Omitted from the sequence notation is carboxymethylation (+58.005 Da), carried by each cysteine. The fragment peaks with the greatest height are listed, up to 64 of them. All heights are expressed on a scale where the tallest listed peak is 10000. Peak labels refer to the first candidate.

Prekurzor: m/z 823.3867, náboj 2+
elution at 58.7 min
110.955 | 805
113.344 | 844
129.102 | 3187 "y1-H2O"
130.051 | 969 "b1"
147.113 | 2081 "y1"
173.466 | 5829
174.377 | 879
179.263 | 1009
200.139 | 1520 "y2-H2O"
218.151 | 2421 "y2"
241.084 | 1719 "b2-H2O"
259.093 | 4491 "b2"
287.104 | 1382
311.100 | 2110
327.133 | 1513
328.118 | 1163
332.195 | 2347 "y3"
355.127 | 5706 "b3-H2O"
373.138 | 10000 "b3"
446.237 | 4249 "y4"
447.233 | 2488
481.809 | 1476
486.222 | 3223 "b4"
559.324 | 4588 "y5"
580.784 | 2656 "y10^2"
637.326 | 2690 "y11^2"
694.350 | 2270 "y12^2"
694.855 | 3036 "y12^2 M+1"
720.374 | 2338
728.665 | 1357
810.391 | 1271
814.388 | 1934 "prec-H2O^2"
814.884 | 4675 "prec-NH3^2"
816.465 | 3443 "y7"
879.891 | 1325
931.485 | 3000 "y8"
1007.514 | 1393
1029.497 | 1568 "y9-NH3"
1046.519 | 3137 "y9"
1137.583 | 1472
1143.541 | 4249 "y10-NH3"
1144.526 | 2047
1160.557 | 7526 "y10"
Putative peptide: [+27.9949]-TENLNDDEKLNNAK 0.85
Theoretical neutral mass: 1644.7591 Da
Precursor mass error: -0.2 ppm
Share of listed intensity explained: 74%
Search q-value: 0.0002
From protein: Plastin-2 (LCP1, P13796)
Residues: 571-584

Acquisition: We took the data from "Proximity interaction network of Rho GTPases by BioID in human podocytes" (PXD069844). The sample analysed here came from Homo sapiens. Experimental condition: material: immortalized podocytes, streptavidin pulldown; treatment: BioID bait Cdc42; genotype: wild type. Digestion of the proteins employed trypsin. Mass spectrometer: Orbitrap Fusion.